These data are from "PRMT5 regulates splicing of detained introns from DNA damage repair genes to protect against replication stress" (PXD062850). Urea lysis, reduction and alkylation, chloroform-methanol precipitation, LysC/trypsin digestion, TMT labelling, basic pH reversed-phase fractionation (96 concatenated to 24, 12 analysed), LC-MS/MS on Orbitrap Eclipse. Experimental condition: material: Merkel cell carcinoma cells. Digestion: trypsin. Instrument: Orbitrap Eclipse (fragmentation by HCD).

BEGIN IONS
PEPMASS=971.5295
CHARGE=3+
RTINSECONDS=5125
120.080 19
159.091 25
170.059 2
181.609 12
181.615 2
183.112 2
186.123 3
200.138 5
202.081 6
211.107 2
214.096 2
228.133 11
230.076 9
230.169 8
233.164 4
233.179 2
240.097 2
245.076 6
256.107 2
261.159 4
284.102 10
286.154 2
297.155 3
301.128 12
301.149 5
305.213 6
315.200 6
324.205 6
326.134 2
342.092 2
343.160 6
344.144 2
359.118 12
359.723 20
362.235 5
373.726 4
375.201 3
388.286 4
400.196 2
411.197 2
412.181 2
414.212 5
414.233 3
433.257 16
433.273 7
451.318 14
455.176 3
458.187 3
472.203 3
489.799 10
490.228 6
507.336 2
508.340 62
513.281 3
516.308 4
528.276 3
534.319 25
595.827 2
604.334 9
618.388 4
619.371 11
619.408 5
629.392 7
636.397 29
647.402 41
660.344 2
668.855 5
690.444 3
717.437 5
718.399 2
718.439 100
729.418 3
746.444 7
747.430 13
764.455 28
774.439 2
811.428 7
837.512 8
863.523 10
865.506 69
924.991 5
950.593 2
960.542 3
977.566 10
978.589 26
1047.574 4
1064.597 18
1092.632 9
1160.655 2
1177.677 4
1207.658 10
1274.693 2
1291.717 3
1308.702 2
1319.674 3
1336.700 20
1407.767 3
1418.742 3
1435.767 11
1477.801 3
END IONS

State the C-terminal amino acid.
Lysine, i.e. K.

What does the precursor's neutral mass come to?
2911.567 Da, from (m/z − 1.00728) × 3.

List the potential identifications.
(tmtpro)-GATLAFLNDEVWNLSNVQQGK(tmtpro) (very high, 99%)

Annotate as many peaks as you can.
mz,ion
451.318,y1
508.340,y2
636.397,y3
764.455,y4
863.523,y5
977.566,y6
1064.597,y7
1177.677,y8
1291.717,y9
1477.801,y10
362.235,b1
433.273,b2
534.319,b3
647.402,b4
718.439,b5
865.506,b6
978.589,b7
1092.632,b8
1207.658,b9
1336.700,b10
1435.767,b11
618.388,y3-H2O
619.371,y3-NH3
746.444,y4-H2O
747.430,y4-NH3
960.542,y6-NH3
1047.574,y7-NH3
1160.655,y8-NH3
1274.693,y9-NH3
516.308,b3-H2O
629.392,b4-H2O
1319.674,b10-NH3
1418.742,b11-NH3
619.408,a4
690.444,a5
837.512,a6
950.593,a7
1308.702,a10
1407.767,a11
200.138,internal LN-CO
202.081,internal SN
228.133,internal LN
230.076,internal ND
233.164,internal FL-CO
245.076,internal DE
261.159,internal FL
286.154,internal VW
301.128,internal WN
301.149,internal SNV
326.134,internal DEV-H2O
343.160,internal LND
344.144,internal DEV
359.118,internal NDE
375.201,internal FLN
400.196,internal VWN
414.212,internal WNL
414.233,internal LSNV
458.187,internal NDEV
472.203,internal LNDE
490.228,internal FLND
513.281,internal VWNL
120.080,imm. F
159.091,imm. W
305.213,intact tag

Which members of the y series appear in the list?
y1, y2, y3, y4, y5, y6, y7, y8, y9 and y10.

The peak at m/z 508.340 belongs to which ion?
The peak at m/z 508.340 belongs to y2, i.e. the last 2 residues (GK), charge 1+.

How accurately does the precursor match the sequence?
The calculated value is m/z 971.5302, and the resulting error is -0.8 ppm.

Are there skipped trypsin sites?
Zero.